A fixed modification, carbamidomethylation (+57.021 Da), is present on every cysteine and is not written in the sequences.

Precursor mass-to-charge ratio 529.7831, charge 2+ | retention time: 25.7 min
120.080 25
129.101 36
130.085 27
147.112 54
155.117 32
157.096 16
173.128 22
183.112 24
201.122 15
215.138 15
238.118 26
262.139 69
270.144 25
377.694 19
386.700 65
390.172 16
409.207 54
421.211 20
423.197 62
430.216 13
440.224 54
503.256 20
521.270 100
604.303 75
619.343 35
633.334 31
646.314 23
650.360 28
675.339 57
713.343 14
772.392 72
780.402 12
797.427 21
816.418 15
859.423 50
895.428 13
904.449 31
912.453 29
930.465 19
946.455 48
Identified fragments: 147.112 -> y(1), 262.139 -> y(2), 409.207 -> y(3), 619.343 -> y(5), 904.449 -> y(8), 155.117 -> b(1), 440.224 -> b(4), 650.360 -> b(6), 797.427 -> b(7), 912.453 -> b(8), 129.101 -> y(1)-H2O, 130.085 -> y(1)-NH3, 423.197 -> b(4)-NH3, 633.334 -> b(6)-NH3, 780.402 -> b(7)-NH3, 895.428 -> b(8)-NH3, 521.270 -> precursor-NH3²⁺, 120.080 -> immonium F
Assignment: [+26.0157]-KGNNPLFDK
Estimated probability: 0.70

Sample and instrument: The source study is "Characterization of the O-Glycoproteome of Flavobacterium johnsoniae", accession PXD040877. Sample source (organism): Flavobacterium johnsoniae UW101. Digestion protease: trypsin. Spectra were acquired on Orbitrap Fusion Lumos.